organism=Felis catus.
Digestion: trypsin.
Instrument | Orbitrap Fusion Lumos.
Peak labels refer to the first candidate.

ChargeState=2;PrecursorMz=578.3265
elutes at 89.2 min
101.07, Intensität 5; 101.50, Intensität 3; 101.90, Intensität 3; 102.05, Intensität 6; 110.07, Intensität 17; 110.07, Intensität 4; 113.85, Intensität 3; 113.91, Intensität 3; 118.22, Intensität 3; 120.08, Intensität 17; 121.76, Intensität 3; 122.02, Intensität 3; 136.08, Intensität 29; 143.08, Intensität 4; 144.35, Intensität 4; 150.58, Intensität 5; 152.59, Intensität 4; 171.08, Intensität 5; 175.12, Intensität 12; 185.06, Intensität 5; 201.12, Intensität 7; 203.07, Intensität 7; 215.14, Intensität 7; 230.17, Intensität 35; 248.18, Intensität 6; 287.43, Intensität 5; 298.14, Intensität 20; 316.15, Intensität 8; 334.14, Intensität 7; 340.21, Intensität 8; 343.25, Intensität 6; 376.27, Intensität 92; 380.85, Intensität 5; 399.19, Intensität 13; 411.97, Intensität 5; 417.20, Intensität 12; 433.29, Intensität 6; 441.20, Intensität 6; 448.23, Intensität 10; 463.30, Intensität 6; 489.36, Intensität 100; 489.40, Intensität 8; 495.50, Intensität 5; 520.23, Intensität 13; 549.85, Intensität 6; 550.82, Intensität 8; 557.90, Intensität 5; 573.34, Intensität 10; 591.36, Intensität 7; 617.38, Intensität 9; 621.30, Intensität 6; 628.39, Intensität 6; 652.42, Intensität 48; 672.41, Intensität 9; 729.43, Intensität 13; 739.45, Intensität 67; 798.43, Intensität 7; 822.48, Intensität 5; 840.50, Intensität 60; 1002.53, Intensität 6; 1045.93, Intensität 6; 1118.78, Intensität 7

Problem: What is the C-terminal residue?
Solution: The residue is lysine (K).

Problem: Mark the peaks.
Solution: y1 (376.27); y2 (489.36); y3 (652.42); y4 (739.45); y5 (840.50); b2 (203.07); b3 (316.15); b4 (417.20); b2-H2O (185.06); b3-H2O (298.14); b4-H2O (399.19); internal-SI (201.12); internal-IT (215.14); Y immonium (136.08); intact tag (230.17)

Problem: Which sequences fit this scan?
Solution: DSITSYLK[TMT6plex] (prob. 99%)

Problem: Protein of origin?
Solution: Ankyrin 3 (ANK3, A0ABI7YPN3), residues 4348 to 4355.